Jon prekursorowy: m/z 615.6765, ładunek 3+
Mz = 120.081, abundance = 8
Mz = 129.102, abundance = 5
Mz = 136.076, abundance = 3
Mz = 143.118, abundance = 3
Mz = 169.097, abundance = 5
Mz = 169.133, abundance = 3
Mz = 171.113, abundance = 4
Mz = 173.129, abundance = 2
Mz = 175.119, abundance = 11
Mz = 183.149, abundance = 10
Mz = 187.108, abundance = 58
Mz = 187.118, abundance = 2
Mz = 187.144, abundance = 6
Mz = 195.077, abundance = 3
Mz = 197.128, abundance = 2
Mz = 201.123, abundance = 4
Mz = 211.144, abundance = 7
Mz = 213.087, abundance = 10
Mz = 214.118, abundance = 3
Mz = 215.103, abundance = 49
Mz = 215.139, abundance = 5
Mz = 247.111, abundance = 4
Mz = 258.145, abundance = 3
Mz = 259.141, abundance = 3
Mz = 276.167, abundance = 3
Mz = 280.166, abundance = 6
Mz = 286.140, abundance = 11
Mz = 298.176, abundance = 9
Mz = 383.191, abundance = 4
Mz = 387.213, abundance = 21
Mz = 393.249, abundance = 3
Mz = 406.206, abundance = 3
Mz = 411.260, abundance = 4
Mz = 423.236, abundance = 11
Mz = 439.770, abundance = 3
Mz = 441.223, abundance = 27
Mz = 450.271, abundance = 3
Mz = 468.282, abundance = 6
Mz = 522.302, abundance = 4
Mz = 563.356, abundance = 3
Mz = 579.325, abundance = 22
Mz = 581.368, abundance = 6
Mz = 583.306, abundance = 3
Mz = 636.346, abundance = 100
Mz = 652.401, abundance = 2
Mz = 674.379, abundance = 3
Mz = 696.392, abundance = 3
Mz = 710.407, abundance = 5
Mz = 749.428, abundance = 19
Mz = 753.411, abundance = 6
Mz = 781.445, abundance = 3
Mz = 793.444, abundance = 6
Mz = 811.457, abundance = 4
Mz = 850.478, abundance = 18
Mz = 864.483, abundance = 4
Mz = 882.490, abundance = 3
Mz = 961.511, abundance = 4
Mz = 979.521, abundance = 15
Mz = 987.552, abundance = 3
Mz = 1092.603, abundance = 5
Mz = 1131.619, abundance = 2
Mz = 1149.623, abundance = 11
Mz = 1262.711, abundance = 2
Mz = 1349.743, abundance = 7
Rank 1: DVAPLSLGIETLGGVFTR
Probability correct: 99%
PTMs: none
Chemical formula: C83H137N21O26
Monoisotopic mass: 1844.0044 Da
Intensity explained: 79%
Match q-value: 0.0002
Protein match: Chaperone protein DnaK (dnaK, A0A857DFR9)
Position in protein: 364-381
Order taken from the database: D1-V2
Peak labels:
- immonium F, 120.081
- internal-VA-CO, 143.118
- internal-AP, 169.097
- internal-VA, 171.113
- internal-LS-CO, 173.129
- y1, 175.119
- internal-PL-CO, 183.149
- a2, 187.108
- internal-TL-CO, 187.144
- internal-TL-H2O, 197.128
- internal-LS, 201.123
- internal-PL, 211.144
- internal-GGV, 214.118
- b2, 215.103
- internal-TL, 215.139
- a3, 258.145
- y2-NH3, 259.141
- y2, 276.167
- internal-PLS-H2O, 280.166
- b3, 286.140
- internal-PLS, 298.176
- b4, 383.191
- y3-NH3, 406.206
- internal-PLSL, 411.260
- y3, 423.236
- internal-PLSLG, 468.282
- y4, 522.302
- y5, 579.325
- internal-PLSLGI, 581.368
- b6, 583.306
- y6, 636.346
- b7, 696.392
- y7, 749.428
- b8, 753.411
- y8, 850.478
- y9-H2O, 961.511
- y9, 979.521
- y10, 1092.603
- y11-H2O, 1131.619
- y11, 1149.623
- y12, 1262.711
- y13, 1349.743

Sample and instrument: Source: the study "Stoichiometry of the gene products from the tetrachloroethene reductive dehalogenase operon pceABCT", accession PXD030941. The sample was prepared from Dehalobacter restrictus. Enzymatic digestion was performed using trypsin. The instrument in this experiment was Orbitrap Exploris 480; ions were fragmented by HCD.